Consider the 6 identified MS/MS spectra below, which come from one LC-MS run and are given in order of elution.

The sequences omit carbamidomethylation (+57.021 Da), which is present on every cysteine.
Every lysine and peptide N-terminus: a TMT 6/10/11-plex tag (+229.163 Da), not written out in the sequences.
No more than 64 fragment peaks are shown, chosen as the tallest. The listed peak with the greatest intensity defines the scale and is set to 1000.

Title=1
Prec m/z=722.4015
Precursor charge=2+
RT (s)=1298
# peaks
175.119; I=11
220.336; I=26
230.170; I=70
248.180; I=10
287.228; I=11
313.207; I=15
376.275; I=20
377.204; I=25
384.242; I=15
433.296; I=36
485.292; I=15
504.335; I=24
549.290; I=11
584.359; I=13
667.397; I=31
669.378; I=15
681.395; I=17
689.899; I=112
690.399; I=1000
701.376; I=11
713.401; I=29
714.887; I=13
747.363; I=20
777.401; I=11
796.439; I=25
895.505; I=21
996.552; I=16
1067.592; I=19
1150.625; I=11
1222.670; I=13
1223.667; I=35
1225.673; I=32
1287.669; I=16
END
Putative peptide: M(+15.99)ATVEYAGK - secure
Share of listed intensity explained: 79%
Order not fixed by the main ion series: none
Explained peaks:
tag ion 230.170
y(1) 376.275
b(1) 377.204
b(2)-64 384.242
y(2) 433.296
b(3)-64 485.292
y(3) 504.335
b(3) 549.290
b(4)-64 584.359
y(4) 667.397
precursor-64^2 690.399
b(5)-64 713.401
b(5) 777.401
y(5) 796.439
y(6) 895.505
y(7) 996.552
y(8) 1067.592

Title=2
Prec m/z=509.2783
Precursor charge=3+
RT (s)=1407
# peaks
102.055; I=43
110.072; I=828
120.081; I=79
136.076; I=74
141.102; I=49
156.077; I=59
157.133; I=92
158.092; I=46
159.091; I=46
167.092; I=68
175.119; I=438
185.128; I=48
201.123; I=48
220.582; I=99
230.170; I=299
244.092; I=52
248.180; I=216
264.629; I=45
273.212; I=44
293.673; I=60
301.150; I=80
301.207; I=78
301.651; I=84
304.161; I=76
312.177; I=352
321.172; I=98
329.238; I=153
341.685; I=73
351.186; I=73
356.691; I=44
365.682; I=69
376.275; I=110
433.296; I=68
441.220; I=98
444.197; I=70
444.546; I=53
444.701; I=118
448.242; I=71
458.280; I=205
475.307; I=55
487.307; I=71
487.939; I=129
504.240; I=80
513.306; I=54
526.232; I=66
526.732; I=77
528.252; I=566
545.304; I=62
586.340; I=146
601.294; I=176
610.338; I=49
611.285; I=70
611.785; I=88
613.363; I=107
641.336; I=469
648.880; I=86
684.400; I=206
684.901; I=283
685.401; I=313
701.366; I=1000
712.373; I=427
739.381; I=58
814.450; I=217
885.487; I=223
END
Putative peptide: VEQDLALSEHR - secure
Share of listed intensity explained: 61%
Order not fixed by the main ion series: none
Explained peaks:
immonium E 102.055
immonium H 110.072
internal LA-28 157.133
y(1)-17 158.092
y(1) 175.119
internal LA 185.128
internal LS 201.123
tag ion 230.170
internal QD 244.092
y(4)^2 264.629
y(2) 312.177
y(5)^2 321.172
b(1) 329.238
y(6)^2 356.691
y(3) 441.220
b(2) 458.280
y(4) 528.252
b(3) 586.340
y(5) 641.336
b(4) 701.366
y(6) 712.373
b(5) 814.450
b(6) 885.487

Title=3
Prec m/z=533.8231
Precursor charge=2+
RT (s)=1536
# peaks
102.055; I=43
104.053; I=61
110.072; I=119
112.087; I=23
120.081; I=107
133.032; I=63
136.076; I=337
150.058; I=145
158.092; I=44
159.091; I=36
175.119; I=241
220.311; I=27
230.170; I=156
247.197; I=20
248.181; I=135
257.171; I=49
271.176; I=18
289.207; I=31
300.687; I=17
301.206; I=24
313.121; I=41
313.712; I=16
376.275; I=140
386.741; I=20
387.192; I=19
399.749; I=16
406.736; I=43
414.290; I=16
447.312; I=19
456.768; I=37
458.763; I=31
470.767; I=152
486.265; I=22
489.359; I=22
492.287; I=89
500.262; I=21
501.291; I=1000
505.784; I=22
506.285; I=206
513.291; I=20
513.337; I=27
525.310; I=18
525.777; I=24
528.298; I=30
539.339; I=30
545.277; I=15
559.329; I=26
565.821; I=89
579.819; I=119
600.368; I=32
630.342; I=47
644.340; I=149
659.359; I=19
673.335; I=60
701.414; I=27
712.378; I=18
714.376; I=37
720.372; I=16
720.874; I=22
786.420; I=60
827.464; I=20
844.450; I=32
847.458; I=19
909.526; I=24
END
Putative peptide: ALPMHIR - probable
Share of listed intensity explained: 16%
Order not fixed by the main ion series: P3-I6
Explained peaks:
immonium M 104.053
immonium H 110.072
immonium R-17 112.087
y(1)-17 158.092
y(1) 175.119
tag ion 230.170
y(2)-17 271.176
b(1) 301.206
b(2) 414.290
precursor-17^2 525.310

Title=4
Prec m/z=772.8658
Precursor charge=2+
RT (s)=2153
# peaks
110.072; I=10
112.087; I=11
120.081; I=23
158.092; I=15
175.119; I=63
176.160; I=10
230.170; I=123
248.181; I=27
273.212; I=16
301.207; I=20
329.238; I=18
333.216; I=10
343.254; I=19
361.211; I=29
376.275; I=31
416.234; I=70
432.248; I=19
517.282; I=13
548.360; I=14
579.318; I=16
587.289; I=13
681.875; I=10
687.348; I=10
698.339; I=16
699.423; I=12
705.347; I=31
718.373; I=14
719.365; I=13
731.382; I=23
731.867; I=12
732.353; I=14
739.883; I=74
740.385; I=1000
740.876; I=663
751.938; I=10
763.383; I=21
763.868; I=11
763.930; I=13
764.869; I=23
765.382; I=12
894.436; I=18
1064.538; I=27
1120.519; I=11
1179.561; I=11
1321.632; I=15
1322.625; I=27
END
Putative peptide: MAFWESQM(+15.99)NR - probable
Share of listed intensity explained: 13%
Order not fixed by the main ion series: W4-E5, S6-N9
Explained peaks:
immonium R-17 112.087
immonium F 120.081
y(1)-17 158.092
y(1) 175.119
tag ion 230.170
a(1) 333.216
b(1) 361.211
b(2) 432.248
b(3) 579.318
y(5)-64 587.289
b(5) 894.436
y(9)-64 1120.519

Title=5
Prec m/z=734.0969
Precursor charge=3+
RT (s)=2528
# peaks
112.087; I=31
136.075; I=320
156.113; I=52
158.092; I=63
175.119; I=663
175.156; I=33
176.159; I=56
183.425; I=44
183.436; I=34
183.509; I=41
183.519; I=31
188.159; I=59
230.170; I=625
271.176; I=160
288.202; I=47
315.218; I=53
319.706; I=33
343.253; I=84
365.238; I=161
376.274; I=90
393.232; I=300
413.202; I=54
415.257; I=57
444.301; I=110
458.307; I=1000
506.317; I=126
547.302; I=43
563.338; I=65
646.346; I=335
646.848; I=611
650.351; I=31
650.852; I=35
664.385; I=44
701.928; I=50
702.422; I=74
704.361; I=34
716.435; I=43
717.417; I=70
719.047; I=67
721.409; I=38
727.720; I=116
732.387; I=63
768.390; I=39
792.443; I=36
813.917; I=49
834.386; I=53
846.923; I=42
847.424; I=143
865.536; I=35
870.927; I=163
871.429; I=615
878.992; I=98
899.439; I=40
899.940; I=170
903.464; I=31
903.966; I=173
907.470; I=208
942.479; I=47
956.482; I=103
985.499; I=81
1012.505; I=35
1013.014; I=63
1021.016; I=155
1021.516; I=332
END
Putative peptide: LTPPLNYTLEAEKPR - probable
Share of listed intensity explained: 24%
Order not fixed by the main ion series: P3-N6, Y7-E10, A11-E12, K13-P14
Explained peaks:
immonium R-17 112.087
immonium Y 136.075
y(1)-17 158.092
y(1) 175.119
tag ion 230.170
y(3)^2 315.218
b(1) 343.253
y(5)^2 415.257
b(2) 444.301
b(6) 865.536
y(13)^2 878.992

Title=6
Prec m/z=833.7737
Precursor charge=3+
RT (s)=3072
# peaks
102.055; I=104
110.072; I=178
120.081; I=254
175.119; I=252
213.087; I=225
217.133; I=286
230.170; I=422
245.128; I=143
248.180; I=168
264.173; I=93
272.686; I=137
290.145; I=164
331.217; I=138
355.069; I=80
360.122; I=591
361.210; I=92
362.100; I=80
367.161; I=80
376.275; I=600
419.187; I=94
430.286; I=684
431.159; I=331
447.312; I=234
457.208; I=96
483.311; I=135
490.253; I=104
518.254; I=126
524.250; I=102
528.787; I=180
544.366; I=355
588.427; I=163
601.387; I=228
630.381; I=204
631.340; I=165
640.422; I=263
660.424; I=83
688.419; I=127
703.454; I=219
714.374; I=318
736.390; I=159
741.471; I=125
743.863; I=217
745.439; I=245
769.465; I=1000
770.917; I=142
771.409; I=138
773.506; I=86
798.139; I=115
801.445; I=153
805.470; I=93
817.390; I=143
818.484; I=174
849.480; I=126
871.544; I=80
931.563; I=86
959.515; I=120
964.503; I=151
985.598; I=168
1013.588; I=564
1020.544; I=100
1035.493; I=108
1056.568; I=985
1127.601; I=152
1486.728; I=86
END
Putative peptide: TVPIEPFPDM(+15.99)APGTGIIVEDR - secure
Share of listed intensity explained: 58%
Order not fixed by the main ion series: P3-I4, P8-M10, G13-T14, G15-I16
Explained peaks:
immonium E 102.055
immonium F 120.081
y(1) 175.119
internal PD 213.087
internal PF-28 217.133
tag ion 230.170
internal PF 245.128
y(2) 290.145
b(1) 331.217
internal PDM(+15.99) 360.122
y(3) 419.187
b(2) 430.286
internal PDM(+15.99)A 431.159
internal PFPD 457.208
y(4) 518.254
y(10)^2 528.787
y(5) 631.340
b(4) 640.422
a(5) 741.471
y(14)^2 743.863
b(5) 769.465
y(7) 801.445
y(15)^2 817.390
y(9) 959.515
b(7) 1013.588
y(10) 1056.568
y(11) 1127.601
y(14) 1486.728

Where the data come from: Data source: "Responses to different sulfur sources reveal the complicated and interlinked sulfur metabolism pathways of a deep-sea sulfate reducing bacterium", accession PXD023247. The sample is from Oceanidesulfovibrio marinus. Experimental condition: run type: fraction series; strain: CS1; material: cells. Digestion enzyme: trypsin. Spectra were recorded on Q Exactive Plus using HCD fragmentation.